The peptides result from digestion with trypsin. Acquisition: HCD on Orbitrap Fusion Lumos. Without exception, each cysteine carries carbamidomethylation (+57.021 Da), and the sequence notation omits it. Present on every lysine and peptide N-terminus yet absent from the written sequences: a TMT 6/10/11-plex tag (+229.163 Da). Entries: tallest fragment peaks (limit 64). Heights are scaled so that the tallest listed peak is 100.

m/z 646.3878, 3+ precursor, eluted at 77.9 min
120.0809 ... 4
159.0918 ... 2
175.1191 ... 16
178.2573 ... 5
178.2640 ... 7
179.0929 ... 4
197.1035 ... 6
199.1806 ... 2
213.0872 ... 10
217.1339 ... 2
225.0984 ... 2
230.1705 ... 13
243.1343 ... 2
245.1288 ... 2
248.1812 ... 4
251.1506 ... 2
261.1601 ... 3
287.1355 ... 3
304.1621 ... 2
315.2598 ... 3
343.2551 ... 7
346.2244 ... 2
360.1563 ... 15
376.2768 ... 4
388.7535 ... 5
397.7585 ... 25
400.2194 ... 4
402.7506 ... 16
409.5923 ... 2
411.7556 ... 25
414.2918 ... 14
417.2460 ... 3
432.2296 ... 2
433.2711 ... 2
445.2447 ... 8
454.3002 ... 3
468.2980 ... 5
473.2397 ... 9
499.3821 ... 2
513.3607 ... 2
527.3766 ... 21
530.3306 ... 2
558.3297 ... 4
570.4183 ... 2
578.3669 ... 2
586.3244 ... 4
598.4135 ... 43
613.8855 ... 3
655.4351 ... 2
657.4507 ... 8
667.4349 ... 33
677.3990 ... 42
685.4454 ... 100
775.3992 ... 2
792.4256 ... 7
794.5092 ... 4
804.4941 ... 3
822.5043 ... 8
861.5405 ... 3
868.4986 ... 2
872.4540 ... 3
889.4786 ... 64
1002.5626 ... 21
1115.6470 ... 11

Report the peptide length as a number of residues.
The peptide has 15 residues.

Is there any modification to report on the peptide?
No.

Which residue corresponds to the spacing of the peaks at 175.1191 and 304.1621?
Observed difference: 129.0430. Matching residue: glutamate (E). Residue mass: 129.0426.

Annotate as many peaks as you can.
175.1191 (y1+) | 304.1621 (y2+) | 417.2460 (y3+) | 530.3306 (y4+) | 677.3990 (y5+) | 792.4256 (y6+) | 889.4786 (y7+) | 445.2447 (y7++) | 1002.5626 (y8+) | 1115.6470 (y9+) | 558.3297 (y9++) | 343.2551 (b1+) | 414.2918 (b2+) | 527.3766 (b3+) | 598.4135 (b4+) | 685.4454 (b5+) | 822.5043 (b6+) | 411.7556 (b6++) | 468.2980 (b7++) | 287.1355 (y2-NH3+) | 400.2194 (y3-NH3+) | 775.3992 (y6-NH3+) | 872.4540 (y7-NH3+) | 667.4349 (b5-H2O+) | 804.4941 (b6-H2O+) | 402.7506 (b6-H2O++) | 315.2598 (a1+) | 499.3821 (a3+) | 570.4183 (a4+) | 657.4507 (a5+) | 794.5092 (a6+) | 197.1035 (internal SH-CO) | 213.0872 (internal PD) | 225.0984 (internal SH) | 243.1343 (internal LE) | 251.1506 (internal HL) | 261.1601 (internal FL) | 360.1563 (internal PDF) | 473.2397 (internal LPDF) | 586.3244 (internal PDFLL) | 120.0809 (immonium F) | 230.1705 (cleaved tag)

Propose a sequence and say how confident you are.
LALASHLLPDFLLER
Confidence in the match: confident, 99%
Close rivals: -

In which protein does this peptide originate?
Interferon-related developmental regulator 2 (Ifrd2, A0A8C2LXX2), residues 101 to 115.

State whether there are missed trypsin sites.
None.